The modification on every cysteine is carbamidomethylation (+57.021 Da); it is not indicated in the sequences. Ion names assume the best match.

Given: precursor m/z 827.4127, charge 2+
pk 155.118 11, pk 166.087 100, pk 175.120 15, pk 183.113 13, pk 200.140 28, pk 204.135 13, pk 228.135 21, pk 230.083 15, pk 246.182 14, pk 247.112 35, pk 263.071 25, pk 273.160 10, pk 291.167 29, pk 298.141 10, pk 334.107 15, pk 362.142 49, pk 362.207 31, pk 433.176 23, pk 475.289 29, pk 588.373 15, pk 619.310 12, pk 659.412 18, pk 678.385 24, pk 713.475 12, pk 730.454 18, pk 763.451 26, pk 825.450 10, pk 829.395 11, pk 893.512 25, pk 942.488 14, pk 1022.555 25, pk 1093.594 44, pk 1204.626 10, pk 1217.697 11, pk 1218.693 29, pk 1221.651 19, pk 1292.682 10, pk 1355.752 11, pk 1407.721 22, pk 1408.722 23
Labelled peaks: b2-CH4SO (183.113) | y2 (204.135) | b2 (247.112) | int M[Oxidation]D (263.071) | y3-H2O (273.160) | y3 (291.167) | b3-CH4SO (298.141) | int M[Oxidation]DA (334.107) | b3 (362.142) | y4 (362.207) | b4 (433.176) | y5 (475.289) | y6 (588.373) | y7 (659.412) | y8 (730.454) | y9 (893.512) | y10 (1022.555) | y11 (1093.594) | y12-NH3 (1204.626) | y12 (1221.651) | y13 (1292.682) | y14 (1407.721) | y14 M+1 (1408.722)
Proposed peptide: VM[Oxidation]DAQAEYAALLASGK
Posterior probability: 0.99
Modified residues: oxidation on M2; Calculated monoisotopic mass: 1652.8080 Da; Explained intensity: 58%; Precursor neutral mass: 1652.811 Da; Stretches of unproven order: V1-M2, G15-K16

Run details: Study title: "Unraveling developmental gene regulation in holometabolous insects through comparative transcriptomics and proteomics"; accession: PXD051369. The biological source of the sample is Bombyx mori. The sample: material: whole animal; time: pupa, day 3 post-pupation; stage: pupa. Proteins were proteolysed with trypsin. Instrument used: Orbitrap Exploris 480. Fragmentation used: HCD.